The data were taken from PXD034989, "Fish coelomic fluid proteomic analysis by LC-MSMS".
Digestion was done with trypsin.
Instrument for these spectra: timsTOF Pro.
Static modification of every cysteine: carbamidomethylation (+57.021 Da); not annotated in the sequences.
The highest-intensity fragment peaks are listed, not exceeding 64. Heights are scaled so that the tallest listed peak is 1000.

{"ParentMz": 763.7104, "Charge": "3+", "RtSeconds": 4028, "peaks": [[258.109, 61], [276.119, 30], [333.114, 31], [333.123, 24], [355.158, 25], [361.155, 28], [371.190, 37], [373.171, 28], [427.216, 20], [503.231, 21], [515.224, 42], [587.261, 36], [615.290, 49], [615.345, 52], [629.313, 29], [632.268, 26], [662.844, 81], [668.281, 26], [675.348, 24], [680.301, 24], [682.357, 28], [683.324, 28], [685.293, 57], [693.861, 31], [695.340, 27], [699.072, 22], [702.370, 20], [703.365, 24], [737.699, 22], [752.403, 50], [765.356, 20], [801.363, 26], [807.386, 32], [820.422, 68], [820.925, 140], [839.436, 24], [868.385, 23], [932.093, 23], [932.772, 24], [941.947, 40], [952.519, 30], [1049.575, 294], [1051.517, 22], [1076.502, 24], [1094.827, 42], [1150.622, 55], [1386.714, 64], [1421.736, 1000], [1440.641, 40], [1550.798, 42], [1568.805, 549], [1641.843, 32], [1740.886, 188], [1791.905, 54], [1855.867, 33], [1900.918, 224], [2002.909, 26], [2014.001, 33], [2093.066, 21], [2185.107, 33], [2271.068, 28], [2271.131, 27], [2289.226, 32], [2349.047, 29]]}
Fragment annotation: 615.345 = y5, 752.403 = y6, 952.519 = y8, 1049.575 = y9, 1150.622 = y10, 662.844 = y12 2+, 1421.736 = y13, 1568.805 = y14, 820.422 = y15 2+, 1740.886 = y16, 1900.918 = y17, 2014.001 = y18, 276.119 = b3, 868.385 = b8, 702.370 = y13-H2O 2+, 1550.798 = y14-H2O, 258.109 = b3-H2O, 371.190 = b4-H2O, 632.268 = b6-H2O, 333.123 = internal-CTA, 361.155 = internal-SLC, 373.171 = internal-PSST
Likeliest peptide: STSLCTAFPSSTPSLHLETPR [0.50]; else STSLCTAFPSSTPSIHLETPR [0.50]
The I/L forms fit the peaks equally well.